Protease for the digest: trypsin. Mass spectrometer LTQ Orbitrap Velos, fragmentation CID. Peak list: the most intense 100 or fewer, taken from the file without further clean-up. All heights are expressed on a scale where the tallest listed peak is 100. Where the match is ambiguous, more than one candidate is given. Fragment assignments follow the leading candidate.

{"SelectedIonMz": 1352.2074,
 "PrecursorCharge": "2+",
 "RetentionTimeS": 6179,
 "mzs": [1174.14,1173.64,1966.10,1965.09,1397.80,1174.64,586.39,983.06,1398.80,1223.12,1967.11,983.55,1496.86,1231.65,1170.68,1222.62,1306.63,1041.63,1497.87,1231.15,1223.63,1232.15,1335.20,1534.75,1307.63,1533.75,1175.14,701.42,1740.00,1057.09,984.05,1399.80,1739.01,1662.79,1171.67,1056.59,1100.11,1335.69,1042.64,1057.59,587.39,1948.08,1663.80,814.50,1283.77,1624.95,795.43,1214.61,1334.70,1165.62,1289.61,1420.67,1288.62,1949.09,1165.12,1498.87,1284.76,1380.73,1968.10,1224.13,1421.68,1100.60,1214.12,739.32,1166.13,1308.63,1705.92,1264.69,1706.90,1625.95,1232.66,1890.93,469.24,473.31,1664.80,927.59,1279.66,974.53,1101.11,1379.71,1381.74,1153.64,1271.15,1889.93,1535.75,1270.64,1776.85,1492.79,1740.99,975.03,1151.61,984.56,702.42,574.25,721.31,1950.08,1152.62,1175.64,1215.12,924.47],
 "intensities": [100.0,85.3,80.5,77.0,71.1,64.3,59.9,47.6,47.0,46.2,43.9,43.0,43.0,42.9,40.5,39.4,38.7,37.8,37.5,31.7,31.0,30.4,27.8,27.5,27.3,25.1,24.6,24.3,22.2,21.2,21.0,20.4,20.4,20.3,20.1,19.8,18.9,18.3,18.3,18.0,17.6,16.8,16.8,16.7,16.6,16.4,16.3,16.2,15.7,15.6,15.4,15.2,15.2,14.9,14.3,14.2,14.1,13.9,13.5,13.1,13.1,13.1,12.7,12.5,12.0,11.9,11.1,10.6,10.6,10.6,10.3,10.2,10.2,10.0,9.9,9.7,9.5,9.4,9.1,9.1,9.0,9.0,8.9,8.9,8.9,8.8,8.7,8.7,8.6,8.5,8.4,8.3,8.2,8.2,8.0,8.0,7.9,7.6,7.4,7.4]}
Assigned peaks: int PENK 469.24, y4 473.31, b5-H2O 574.25, y5 586.39, y5 M+1 587.39, y6 701.42, y6 M+1 702.42, b6-H2O 721.31, b6 739.32, y7 814.50, y8 927.59, y17-NH3 2+ 974.53, y17-NH3 2+ M+1 975.03, y17 2+ 983.06, y17 2+ M+1 983.55, y17 2+ M+2 984.05, y17 2+ M+3 984.56, y9 1041.63, y9 M+1 1042.64, y18 2+ 1056.59, y18 2+ M+1 1057.09, y18 2+ M+2 1057.59, y19 2+ 1100.11, y19 2+ M+1 1100.60, y19 2+ M+2 1101.11, y10-NH3 1153.64, y20-NH3 2+ 1165.12, y20-NH3 2+ M+1 1165.62, y20-NH3 2+ M+2 1166.13, y10 1170.68, y10 M+1 1171.67, y20 2+ 1173.64, y20 2+ M+1 1174.14, y20 2+ M+2 1174.64, y20 2+ M+3 1175.14, b21-NH3 2+ 1214.12, b21 2+ 1222.62, b21 2+ M+1 1223.12, b21 2+ M+2 1223.63, b21 2+ M+3 1224.13, y21 2+ 1231.15, y21 2+ M+1 1231.65, y21 2+ M+2 1232.15, y21 2+ M+3 1232.66, b22-NH3 2+ 1270.64, b22-NH3 2+ M+1 1271.15, y11 1283.77, y11 M+1 1284.76, b11-H2O 1288.62, b11-NH3 1289.61, b11 1306.63, b11 M+1 1307.63, b11 M+2 1308.63, y12 1397.80, y12 M+1 1398.80, y12 M+2 1399.80, b12 1420.67, b12 M+1 1421.68, y13 1496.86, y13 M+1 1497.87, y13 M+2 1498.87, b13 1533.75, b13 M+1 1534.75, b13 M+2 1535.75, y14 1624.95, y14 M+1 1625.95, b14 1662.79, b14 M+1 1663.80, b14 M+2 1664.80, y15 1739.01, y15 M+1 1740.00, y15 M+2 1740.99, b15 1776.85, b16 1889.93, b16 M+1 1890.93, y17-NH3 1948.08, y17-NH3 M+1 1949.09, y17-NH3 M+2 1950.08, y17 1965.09, y17 M+1 1966.10, y17 M+2 1967.11, y17 M+3 1968.10
Likeliest peptide: LEDFSFPENKVNIENLLDLNVIK
Confidence in the match: 0.99
Modifications: none; Monoisotopic mass: 2702.4167 Da; Mass error: -6.1 ppm; Matched intensity: 90%; Bond coverage: 18 of 22; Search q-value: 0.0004; Measured neutral mass: 2702.400 Da